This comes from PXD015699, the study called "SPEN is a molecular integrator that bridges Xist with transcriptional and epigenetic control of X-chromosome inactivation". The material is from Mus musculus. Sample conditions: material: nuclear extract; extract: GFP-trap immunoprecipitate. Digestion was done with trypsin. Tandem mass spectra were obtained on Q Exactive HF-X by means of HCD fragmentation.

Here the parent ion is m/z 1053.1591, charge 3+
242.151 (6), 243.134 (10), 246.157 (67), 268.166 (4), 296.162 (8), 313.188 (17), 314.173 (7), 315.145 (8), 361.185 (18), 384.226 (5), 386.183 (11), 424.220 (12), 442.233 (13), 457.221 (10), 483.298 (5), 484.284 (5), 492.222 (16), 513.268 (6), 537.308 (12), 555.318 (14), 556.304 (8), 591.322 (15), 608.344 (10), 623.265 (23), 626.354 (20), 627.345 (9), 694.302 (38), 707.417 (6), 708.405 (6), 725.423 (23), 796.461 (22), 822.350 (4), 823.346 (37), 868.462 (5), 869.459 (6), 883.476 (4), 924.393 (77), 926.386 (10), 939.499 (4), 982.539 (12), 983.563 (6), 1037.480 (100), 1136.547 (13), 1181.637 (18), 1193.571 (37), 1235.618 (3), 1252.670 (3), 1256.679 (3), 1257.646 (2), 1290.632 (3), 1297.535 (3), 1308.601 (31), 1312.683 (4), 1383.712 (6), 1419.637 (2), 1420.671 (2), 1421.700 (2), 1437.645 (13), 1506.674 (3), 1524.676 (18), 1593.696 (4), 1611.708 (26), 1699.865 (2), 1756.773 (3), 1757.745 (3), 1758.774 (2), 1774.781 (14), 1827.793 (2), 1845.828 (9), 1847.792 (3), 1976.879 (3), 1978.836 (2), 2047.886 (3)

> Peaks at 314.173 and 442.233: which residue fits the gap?
It works out to 128.060, which fits glutamine (Q) (residue mass 128.059).

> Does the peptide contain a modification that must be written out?
The answer is no.

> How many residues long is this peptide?
29 residues.

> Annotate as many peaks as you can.
mz,ion
242.151,int(QL)
243.134,b2
246.157,y2
296.162,b3-H2O
313.188,int(IAQ)
314.173,b3
315.145,int(WQ)
361.185,y3
384.226,int(AQLA)
386.183,int(AWQ)
424.220,b4-H2O
442.233,b4
457.221,int(AWQA)
492.222,y4
537.308,b5-H2O
555.318,b5
608.344,b6-H2O
623.265,y5
626.354,b6
694.302,y6
707.417,b7-H2O
708.405,b7-NH3
725.423,b7
796.461,b8
823.346,y7
924.393,y8
982.539,b9
1037.480,y9
1136.547,y10
1181.637,b11
1193.571,y11
1308.601,y12
1312.683,b12
1383.712,b13
1419.637,y13-H2O
1437.645,y13
1506.674,y14-H2O
1524.676,y14
1593.696,y15-H2O
1611.708,y15
1756.773,y16-H2O
1757.745,y16-NH3
1774.781,y16
1827.793,y17-H2O
1845.828,y17
2047.886,y19

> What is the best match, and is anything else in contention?
EIAQLAVAWQAMAYSSEDGVLTEAMMDAR
Probability: 99%

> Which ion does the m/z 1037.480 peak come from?
Ion y9 is the peak at m/z 1037.480: the last 9 residues (LTEAMMDAR), charge 1+.

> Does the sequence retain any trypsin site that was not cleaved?
Missed cleavages: none.

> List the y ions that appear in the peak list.
y2, y3, y4, y5, y6, y7, y8, y9, y10, y11, y12, y13, y14, y15, y16, y17 and y19.